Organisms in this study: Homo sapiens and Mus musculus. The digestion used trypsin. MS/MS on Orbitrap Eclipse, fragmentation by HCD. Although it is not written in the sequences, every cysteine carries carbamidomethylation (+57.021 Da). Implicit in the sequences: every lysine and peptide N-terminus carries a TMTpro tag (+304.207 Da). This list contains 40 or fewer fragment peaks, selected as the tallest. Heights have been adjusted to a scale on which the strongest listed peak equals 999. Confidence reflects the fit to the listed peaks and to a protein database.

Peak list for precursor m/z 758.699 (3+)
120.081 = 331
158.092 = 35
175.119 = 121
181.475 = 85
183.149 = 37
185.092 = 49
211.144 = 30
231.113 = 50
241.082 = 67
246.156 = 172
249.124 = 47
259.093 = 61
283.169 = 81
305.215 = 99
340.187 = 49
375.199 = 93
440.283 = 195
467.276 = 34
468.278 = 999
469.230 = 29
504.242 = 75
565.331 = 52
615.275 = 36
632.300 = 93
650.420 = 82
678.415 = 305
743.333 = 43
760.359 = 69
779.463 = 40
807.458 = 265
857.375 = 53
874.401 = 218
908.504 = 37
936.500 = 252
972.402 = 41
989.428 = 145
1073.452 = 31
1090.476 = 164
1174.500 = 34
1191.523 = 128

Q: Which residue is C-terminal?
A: Arginine (R).

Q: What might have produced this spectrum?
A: YPLEEFTTDNQQEEAR
Probability: 0.99
Competing matches: nothing close

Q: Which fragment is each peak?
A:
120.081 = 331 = Imm-F
158.092 = 35 = y(1)-NH3
175.119 = 121 = y(1)
181.475 = 85 = ?
183.149 = 37 = internal PL-CO
185.092 = 49 = ?
211.144 = 30 = internal PL
231.113 = 50 = internal FT-H2O
241.082 = 67 = internal EE-H2O
246.156 = 172 = y(2)
249.124 = 47 = internal FT
259.093 = 61 = internal EE
283.169 = 81 = ?
305.215 = 99 = cleaved tag
340.187 = 49 = internal PLE
375.199 = 93 = y(3)
440.283 = 195 = a(1)
467.276 = 34 = ?
468.278 = 999 = b(1)
469.230 = 29 = internal PLEE
504.242 = 75 = y(4)
565.331 = 52 = b(2)
615.275 = 36 = y(5)-NH3
632.300 = 93 = y(5)
650.420 = 82 = a(3)
678.415 = 305 = b(3)
743.333 = 43 = y(6)-NH3
760.359 = 69 = y(6)
779.463 = 40 = a(4)
807.458 = 265 = b(4)
857.375 = 53 = y(7)-NH3
874.401 = 218 = y(7)
908.504 = 37 = a(5)
936.500 = 252 = b(5)
972.402 = 41 = y(8)-NH3
989.428 = 145 = y(8)
1073.452 = 31 = y(9)-NH3
1090.476 = 164 = y(9)
1174.500 = 34 = y(10)-NH3
1191.523 = 128 = y(10)

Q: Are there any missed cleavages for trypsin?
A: The peptide contains none.

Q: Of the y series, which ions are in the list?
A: y1, y2, y3, y4, y5, y6, y7, y8, y9 and y10.

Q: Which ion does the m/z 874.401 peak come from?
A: m/z: 874.401 | Ion: y(7) | Description: the last 7 residues (NQQEEAR), charge 1+

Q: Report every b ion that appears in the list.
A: b1, b2, b3, b4 and b5.